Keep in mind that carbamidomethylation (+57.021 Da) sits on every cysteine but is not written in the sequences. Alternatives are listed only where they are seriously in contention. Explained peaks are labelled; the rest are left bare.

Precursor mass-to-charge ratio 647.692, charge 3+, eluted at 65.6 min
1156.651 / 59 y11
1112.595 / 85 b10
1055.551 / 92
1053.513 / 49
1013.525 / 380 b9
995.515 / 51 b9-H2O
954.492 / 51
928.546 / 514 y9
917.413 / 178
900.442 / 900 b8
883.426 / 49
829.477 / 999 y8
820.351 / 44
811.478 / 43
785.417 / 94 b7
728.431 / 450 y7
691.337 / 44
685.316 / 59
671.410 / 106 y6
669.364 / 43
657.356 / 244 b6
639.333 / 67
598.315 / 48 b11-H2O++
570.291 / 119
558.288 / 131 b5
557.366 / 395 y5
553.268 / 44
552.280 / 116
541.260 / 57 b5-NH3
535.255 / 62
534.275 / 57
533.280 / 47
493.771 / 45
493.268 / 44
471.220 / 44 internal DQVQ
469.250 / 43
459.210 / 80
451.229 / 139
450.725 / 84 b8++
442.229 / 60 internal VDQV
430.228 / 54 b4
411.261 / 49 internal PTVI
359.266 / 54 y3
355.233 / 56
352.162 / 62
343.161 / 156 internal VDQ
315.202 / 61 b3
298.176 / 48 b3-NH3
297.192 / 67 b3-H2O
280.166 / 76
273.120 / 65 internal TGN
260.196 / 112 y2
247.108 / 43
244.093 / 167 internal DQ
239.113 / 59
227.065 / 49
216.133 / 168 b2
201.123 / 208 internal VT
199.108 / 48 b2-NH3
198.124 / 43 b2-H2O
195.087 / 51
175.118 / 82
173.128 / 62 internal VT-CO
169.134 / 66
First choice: SKVDQVQDIVTGNPTVIK
Match confidence: very high
Not ruled out: -
Elemental formula: C84H145N23O29 | Monoisotopic mass: 1940.0579 Da | Intensity explained: 75% | Backbone bonds with an ion: 14 of 17 | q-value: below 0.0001 | Taxon: Homo sapiens | Observed mass: 1940.054 Da | Order taken from the database: S1-K2, P14-T15, I17-K18

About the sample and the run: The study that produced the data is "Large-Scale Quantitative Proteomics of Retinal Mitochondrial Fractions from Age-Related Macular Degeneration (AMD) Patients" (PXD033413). The sample was prepared from Homo sapiens. Sample details: material: retinal pigment epithelium, organelle-enriched fraction; clinical group: no AMD (Minnesota Grading System stage 1). The protein sample was treated with trypsin for digestion. Tandem mass spectra were obtained on Orbitrap Fusion Lumos.